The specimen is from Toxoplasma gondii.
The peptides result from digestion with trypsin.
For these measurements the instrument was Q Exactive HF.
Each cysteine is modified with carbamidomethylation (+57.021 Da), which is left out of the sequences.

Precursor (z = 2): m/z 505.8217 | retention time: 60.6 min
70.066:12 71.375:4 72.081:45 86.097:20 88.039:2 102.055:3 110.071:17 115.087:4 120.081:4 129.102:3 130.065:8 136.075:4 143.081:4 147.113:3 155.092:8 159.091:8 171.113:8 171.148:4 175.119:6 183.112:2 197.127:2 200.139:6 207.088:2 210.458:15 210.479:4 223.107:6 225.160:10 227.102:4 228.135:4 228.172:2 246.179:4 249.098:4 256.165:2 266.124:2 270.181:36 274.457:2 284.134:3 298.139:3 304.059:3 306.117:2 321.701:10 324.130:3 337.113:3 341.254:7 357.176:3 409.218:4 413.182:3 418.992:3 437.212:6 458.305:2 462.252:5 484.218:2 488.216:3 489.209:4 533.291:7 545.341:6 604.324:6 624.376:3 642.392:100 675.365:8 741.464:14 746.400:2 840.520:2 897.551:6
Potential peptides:
1. LGVVPSGLLR, probability 0.99
Theoretical neutral mass: 1009.6284 Da; Precursor error: +0.4 ppm; Share of listed intensity explained: 55%; Backbone bonds with an ion: 7 of 9; From protein: 60S ribosomal protein L13 (RPL13, A0A125YII1); Neutral mass: 1009.629 Da
Fragment annotation:
imm. P	70.066
imm. V	72.081
imm. L/I	86.097
b2+	171.113
y1+	175.119
internal VP	197.127
internal GVV	256.165
b3+	270.181
y6++	321.701
y4+	458.305
y5+	545.341
y6-H2O+	624.376
y6+	642.392
y7+	741.464
y9+	897.551